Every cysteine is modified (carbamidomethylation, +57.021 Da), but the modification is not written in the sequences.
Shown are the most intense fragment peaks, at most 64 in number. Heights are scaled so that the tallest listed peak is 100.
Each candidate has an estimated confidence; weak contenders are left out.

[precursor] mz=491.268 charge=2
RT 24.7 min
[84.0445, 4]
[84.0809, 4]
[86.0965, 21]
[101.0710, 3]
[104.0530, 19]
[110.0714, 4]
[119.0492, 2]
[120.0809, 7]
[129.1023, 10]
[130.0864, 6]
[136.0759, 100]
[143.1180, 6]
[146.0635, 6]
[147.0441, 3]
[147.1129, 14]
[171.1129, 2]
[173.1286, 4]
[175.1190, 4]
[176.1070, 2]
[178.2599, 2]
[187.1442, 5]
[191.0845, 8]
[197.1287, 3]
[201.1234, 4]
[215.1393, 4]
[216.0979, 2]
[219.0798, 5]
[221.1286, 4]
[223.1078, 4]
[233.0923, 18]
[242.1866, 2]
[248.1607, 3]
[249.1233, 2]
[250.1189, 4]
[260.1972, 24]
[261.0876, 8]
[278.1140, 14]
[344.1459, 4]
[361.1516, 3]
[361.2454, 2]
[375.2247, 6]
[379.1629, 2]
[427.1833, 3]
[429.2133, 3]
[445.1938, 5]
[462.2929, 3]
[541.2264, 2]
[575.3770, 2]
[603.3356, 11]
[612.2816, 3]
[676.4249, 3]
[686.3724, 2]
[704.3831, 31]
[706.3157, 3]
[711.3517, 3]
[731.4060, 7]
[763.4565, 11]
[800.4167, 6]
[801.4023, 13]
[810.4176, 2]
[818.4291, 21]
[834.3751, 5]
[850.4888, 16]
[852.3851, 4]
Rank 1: MSSTLTLTK, probability 0.99
Mods: none; Elemental formula: C41H76N10O15S; Theoretical neutral mass: 980.5212 Da; Explained intensity: 28%; Cleavages seen: 8 of 8; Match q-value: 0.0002; Precursor neutral mass: 980.521 Da; Order not shown by the fragments: none
Ions assigned:
[84.0445, 4] (?)
[84.0809, 4] (K-NH3 immonium)
[86.0965, 21] (L/I immonium)
[101.0710, 3] (?)
[104.0530, 19] (M immonium)
[110.0714, 4] (?)
[119.0492, 2] (?)
[120.0809, 7] (?)
[129.1023, 10] (y1-H2O)
[130.0864, 6] (y1-NH3)
[136.0759, 100] (?)
[143.1180, 6] (?)
[146.0635, 6] (?)
[147.0441, 3] (?)
[147.1129, 14] (y1)
[171.1129, 2] (?)
[173.1286, 4] (?)
[175.1190, 4] (?)
[176.1070, 2] (?)
[178.2599, 2] (?)
[187.1442, 5] (?)
[191.0845, 8] (a2)
[197.1287, 3] (?)
[201.1234, 4] (?)
[215.1393, 4] (?)
[216.0979, 2] (?)
[219.0798, 5] (b2)
[221.1286, 4] (?)
[223.1078, 4] (?)
[233.0923, 18] (?)
[242.1866, 2] (?)
[248.1607, 3] (y2)
[249.1233, 2] (?)
[250.1189, 4] (?)
[260.1972, 24] (?)
[261.0876, 8] (?)
[278.1140, 14] (a3)
[344.1459, 4] (?)
[361.1516, 3] (?)
[361.2454, 2] (y3)
[375.2247, 6] (?)
[379.1629, 2] (?)
[427.1833, 3] (?)
[429.2133, 3] (?)
[445.1938, 5] (?)
[462.2929, 3] (y4)
[541.2264, 2] (?)
[575.3770, 2] (y5)
[603.3356, 11] (?)
[612.2816, 3] (?)
[676.4249, 3] (y6)
[686.3724, 2] (?)
[704.3831, 31] (?)
[706.3157, 3] (?)
[711.3517, 3] (?)
[731.4060, 7] (?)
[763.4565, 11] (y7)
[800.4167, 6] (?)
[801.4023, 13] (?)
[810.4176, 2] (?)
[818.4291, 21] (?)
[834.3751, 5] (?)
[850.4888, 16] (y8)
[852.3851, 4] (?)

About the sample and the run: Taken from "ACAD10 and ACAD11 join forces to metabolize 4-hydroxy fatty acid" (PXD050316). Sample origin: Homo sapiens. Protein cleavage by trypsin. For these measurements the instrument was Orbitrap Fusion Lumos and fragmentation was done by HCD.